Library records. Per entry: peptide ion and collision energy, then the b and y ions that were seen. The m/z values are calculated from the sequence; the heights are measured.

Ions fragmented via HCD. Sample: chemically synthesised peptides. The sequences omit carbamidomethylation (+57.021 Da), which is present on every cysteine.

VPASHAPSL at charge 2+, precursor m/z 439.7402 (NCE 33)
110.071	4	H immonium
132.102	13	y1
197.128	8	b2
219.134	14	y2
282.150	2	b6²⁺
316.187	58	y3
387.224	13	y4
390.206	100	y8²⁺
492.257	4	b5
524.283	6	y5
563.294	12	b6
611.315	10	y6
682.352	22	y7
747.378	2	b8
779.405	25	y8

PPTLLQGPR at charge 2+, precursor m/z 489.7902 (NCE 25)
195.113	4	b2
272.172	1	y2
296.160	3	b3
329.193	6	y3
392.737	2	y7²⁺
409.245	3	b4
441.264	100	y8²⁺
457.252	8	y4
522.329	3	b5
570.336	11	y5
650.387	3	b6
683.420	9	y6
784.468	18	y7
881.520	36	y8

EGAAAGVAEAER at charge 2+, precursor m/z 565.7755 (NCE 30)
187.071	16	b2
258.108	34	b3
329.146	32	b4
375.199	12	y3
400.183	12	b5
504.241	11	y4
575.278	55	y5
674.347	20	y6
731.368	100	y7
802.405	63	y8
873.442	31	y9
944.480	9	y10

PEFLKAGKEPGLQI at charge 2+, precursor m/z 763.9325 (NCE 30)
132.102	8	y1
227.103	14	b2
260.160	24	y2
374.171	20	b3
487.255	18	b4
520.809	12	y10²⁺
527.319	100	y5
634.356	16	b12²⁺
650.885	14	y12²⁺
656.361	8	y6
686.387	10	b6
698.385	24	b13²⁺
784.456	8	y7
841.478	30	y8
871.504	8	b8
912.515	52	y9
1000.546	12	b9
1040.610	46	y10
1267.704	8	b12

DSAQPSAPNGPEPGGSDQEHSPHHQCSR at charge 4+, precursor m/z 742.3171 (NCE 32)
175.119	2	y1
203.066	19	b2
262.151	1	y2
274.103	14	b3
344.153	2	y5²⁺
402.162	20	b4
412.683	3	y6²⁺
422.182	3	y3
461.209	6	y7²⁺
468.206	5	y11³⁺
499.215	2	b5
504.725	4	y8²⁺
550.240	7	y4
554.566	1	y14³⁺
573.255	6	y9²⁺
605.924	50	y16³⁺
637.776	3	y10²⁺
657.284	8	b7
681.289	4	y18³⁺
687.299	9	y5
700.296	5	y19³⁺
701.805	10	y11²⁺
738.311	1	y20³⁺
759.319	7	y12²⁺
770.662	41	y21³⁺
794.341	10	y22³⁺
802.835	3	y13²⁺
823.351	2	y23³⁺
824.358	3	y6
831.345	7	y14²⁺
855.702	32	y24³⁺
859.856	17	y15²⁺
908.382	100	y16²⁺
921.411	20	y7
925.401	1	b10
972.904	4	y17²⁺
1008.443	8	y8
1021.430	15	y18²⁺
1023.425	2	b21²⁺
1049.941	19	y19²⁺
1106.962	5	y20²⁺
1145.502	3	y9
1155.489	12	y21²⁺
1274.544	1	y10
1402.603	2	y11

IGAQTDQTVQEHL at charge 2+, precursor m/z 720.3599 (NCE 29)
171.113	39	b2
242.150	24	b3
269.161	41	y2
370.208	27	b4
398.203	21	y3
471.256	8	b5
526.262	48	y4
535.759	1	y9²⁺
586.283	13	b6
599.789	16	y10²⁺
625.330	30	y5
635.307	7	y11²⁺
654.813	21	b12²⁺
663.818	10	y12²⁺
714.342	3	b7
726.378	45	y6
815.389	3	b8
854.437	27	y7
914.458	3	b9
969.464	60	y8
1042.516	2	b10
1070.511	100	y9
1171.559	2	b11
1198.570	10	y10
1269.607	6	y11
1308.618	2	b12
1326.628	24	y12

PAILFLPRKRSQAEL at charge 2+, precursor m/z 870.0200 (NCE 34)
169.097	100	b2
282.181	91	b3
395.265	37	b4
542.334	35	b5
542.815	10	y9²⁺
596.888	10	b10²⁺
599.357	9	y10²⁺
640.404	5	b11²⁺
655.418	6	b6
672.891	7	y11²⁺
703.373	7	y6
704.433	8	b12²⁺
729.433	9	y12²⁺
739.951	7	b13²⁺
785.975	8	y13²⁺
804.473	50	b14²⁺
821.494	8	y14²⁺
831.468	13	y7
908.572	6	b8
1084.622	16	y9
1197.706	8	y10
1344.775	7	y11
1457.859	5	y12

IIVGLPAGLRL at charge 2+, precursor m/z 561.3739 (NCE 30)
227.175	49	b2
313.703	17	y6²⁺
326.244	4	b3
370.245	2	y7²⁺
383.265	25	b4
448.290	1	y9²⁺
458.309	3	y4
496.349	4	b5
529.346	2	y5
626.398	100	y6
739.482	6	y7
796.504	45	y8
895.572	83	y9
1008.656	4	y10

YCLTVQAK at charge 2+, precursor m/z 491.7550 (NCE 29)
147.113	5	y1
218.150	8	y2
324.101	44	b2
346.208	11	y3
410.223	10	y7²⁺
437.185	3	b3
445.277	17	y4
546.325	49	y5
659.409	100	y6
819.439	41	y7